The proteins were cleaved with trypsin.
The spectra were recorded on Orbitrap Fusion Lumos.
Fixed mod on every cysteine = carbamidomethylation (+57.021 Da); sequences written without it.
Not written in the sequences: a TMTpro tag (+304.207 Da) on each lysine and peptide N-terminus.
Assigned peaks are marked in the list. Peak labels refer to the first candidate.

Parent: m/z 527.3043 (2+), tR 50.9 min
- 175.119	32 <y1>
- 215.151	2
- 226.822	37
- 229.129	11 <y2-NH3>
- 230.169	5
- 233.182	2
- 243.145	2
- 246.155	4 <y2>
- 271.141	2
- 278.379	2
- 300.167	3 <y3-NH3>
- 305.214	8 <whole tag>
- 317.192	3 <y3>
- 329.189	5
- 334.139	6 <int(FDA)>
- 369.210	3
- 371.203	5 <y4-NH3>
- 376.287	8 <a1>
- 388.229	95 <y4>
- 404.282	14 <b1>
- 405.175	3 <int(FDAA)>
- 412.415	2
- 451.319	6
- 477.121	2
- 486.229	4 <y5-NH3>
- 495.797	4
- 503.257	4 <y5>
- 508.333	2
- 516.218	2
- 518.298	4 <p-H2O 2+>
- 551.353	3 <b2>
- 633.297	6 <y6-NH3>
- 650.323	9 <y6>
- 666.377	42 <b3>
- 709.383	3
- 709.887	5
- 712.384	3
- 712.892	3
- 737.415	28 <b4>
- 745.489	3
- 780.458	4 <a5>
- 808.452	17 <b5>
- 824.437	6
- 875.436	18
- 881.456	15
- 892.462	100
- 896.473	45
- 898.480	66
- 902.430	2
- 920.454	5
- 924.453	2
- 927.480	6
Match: VFDAAAR, 0.99
Modifications: only the fixed ones | Chemical formula: C41[13C]7H77N11[15N]2O13 | Precursor error: +0.1 ppm | Intensity explained: 47% | Bonds covered: 6 of 6 | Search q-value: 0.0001 | Measured neutral mass: 1052.594 Da | Residues whose order the peaks leave open: none